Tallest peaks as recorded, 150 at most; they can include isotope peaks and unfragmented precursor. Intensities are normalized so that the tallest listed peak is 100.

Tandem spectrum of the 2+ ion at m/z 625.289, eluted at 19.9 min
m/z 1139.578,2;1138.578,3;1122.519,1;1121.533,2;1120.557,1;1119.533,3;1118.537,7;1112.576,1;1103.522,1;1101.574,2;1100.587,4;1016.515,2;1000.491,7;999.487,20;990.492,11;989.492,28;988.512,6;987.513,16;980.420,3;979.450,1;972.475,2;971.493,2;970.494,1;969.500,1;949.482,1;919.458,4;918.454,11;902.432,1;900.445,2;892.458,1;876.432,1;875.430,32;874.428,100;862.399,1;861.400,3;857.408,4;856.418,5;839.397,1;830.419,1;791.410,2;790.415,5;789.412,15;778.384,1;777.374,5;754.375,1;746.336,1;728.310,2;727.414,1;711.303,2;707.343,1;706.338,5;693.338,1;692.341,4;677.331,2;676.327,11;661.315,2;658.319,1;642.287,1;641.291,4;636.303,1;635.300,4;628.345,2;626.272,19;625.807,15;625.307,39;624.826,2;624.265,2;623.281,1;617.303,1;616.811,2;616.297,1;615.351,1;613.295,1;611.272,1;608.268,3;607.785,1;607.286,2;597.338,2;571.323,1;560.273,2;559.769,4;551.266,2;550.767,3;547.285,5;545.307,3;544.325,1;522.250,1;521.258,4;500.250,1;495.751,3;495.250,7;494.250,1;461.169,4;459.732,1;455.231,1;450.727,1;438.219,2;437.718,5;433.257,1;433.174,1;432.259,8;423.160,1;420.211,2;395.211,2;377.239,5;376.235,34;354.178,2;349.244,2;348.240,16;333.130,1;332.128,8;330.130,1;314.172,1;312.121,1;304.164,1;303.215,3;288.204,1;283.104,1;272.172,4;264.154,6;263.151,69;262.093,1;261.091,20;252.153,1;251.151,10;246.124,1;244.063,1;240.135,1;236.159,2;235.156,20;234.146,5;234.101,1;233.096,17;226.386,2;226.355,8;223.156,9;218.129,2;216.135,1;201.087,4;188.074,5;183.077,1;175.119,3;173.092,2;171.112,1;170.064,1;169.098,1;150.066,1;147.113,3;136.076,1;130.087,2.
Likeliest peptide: MEAELEDERK
Estimated confidence: 0.99
Elemental formula: C50H84N14O21S | Monoisotopic mass: 1248.5656 Da | Matched intensity: 25% | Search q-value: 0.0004 | Protein match: Myosin-9 (MYH9, P35579) | Organism: Homo sapiens | Measured neutral mass: 1248.563 Da | Peptide ends: one end was not made by the enzyme
Annotation: 130.09: y1-NH3 | 147.11: y1 | 233.10: a2 | 234.10: a2 M+1 | 261.09: b2 | 262.09: b2 M+1 | 303.22: y2 | 312.12: EAE-H2O internal | 314.17: AEL internal | 330.13: EAE internal | 332.13: b3 | 333.13: b3 M+1 | 395.21: y6++ | 432.26: y3 | 433.17: a4 | 450.73: y7-H2O++ | 459.73: y7++ | 461.17: b4 | 495.25: y8++ | 495.75: y8++ M+1 | 547.29: y4 | 550.77: y9-H2O++ | 551.27: y9-H2O++ M+1 | 559.77: y9++ | 560.27: y9++ M+1 | 658.32: y5-H2O | 676.33: y5 | 677.33: y5 M+1 | 789.41: y6 | 790.42: y6 M+1 | 900.45: y7-H2O | 918.45: y7 | 919.46: y7 M+1 | 972.48: y8-NH3 | 989.49: y8 | 990.49: y8 M+1 | 1118.54: y9 | 1119.53: y9 M+1

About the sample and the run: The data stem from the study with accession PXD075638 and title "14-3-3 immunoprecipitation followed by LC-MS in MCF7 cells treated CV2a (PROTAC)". The sample was taken from Homo sapiens. Sample details: strain: MCF7; material: cells; extract: pan-14-3-3 immunoprecipitation. For digestion, trypsin was used. Acquired on Orbitrap Exploris 480 with HCD.